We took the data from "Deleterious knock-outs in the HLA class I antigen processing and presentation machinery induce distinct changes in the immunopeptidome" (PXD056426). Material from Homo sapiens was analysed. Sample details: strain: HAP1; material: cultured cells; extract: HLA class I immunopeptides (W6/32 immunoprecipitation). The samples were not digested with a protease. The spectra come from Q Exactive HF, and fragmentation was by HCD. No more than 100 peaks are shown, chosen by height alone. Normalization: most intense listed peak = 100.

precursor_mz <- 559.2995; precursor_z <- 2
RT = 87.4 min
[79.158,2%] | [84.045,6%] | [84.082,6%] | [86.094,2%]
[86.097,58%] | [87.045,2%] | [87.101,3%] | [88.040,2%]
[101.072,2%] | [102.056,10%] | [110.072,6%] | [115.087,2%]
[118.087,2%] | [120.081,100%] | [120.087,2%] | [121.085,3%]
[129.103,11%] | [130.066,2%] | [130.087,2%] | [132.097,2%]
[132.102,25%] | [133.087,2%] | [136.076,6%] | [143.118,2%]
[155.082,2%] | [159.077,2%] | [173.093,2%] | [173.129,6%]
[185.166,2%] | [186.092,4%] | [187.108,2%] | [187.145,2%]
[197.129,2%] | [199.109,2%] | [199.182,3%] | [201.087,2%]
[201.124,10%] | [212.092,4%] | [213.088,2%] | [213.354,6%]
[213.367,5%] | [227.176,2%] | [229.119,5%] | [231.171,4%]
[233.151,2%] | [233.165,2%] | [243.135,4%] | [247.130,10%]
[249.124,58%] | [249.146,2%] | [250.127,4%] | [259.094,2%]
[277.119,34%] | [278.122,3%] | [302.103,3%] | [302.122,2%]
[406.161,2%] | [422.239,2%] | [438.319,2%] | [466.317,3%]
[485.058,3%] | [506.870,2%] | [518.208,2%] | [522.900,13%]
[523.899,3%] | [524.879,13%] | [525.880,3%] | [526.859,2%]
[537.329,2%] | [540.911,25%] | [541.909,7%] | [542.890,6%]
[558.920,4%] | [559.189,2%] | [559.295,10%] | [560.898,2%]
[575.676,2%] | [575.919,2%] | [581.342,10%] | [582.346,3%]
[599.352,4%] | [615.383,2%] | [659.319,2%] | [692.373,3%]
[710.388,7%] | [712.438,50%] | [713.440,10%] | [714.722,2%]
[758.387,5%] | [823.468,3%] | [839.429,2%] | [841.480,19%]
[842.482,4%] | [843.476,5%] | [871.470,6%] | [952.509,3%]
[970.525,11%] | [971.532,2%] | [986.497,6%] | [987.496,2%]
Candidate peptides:
- FEEPRVIDL	0.99
Molecular formula: C51H80N12O16; Calculated monoisotopic mass: 1116.5815 Da; Mass error: +2.6 ppm; Bonds covered: 8 of 8; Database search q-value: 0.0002; Neutral mass: 1116.584 Da; Residues the ladder does not order: none
Peaks accounted for: [(84.05, "immonium E-H2O"), (86.10, "immonium L/I"), (87.10, "immonium L/I isotope"), (88.04, "immonium D"), (102.06, "immonium E"), (120.08, "immonium F"), (121.09, "immonium F isotope"), (132.10, "y1"), (229.12, "y2-H2O"), (247.13, "y2"), (249.12, "a2"), (250.13, "a2 isotope"), (259.09, "EE internal"), (277.12, "b2"), (278.12, "b2 isotope"), (406.16, "b3"), (466.32, "PRVI internal"), (581.34, "PRVID internal"), (582.35, "PRVID internal isotope"), (615.38, "y5"), (659.32, "b5"), (712.44, "y6"), (713.44, "y6 isotope"), (758.39, "b6"), (823.47, "y7-H2O"), (841.48, "y7"), (842.48, "y7 isotope"), (843.48, "a7"), (871.47, "b7"), (952.51, "y8-H2O"), (970.53, "y8"), (971.53, "y8 isotope"), (986.50, "b8"), (987.50, "b8 isotope")]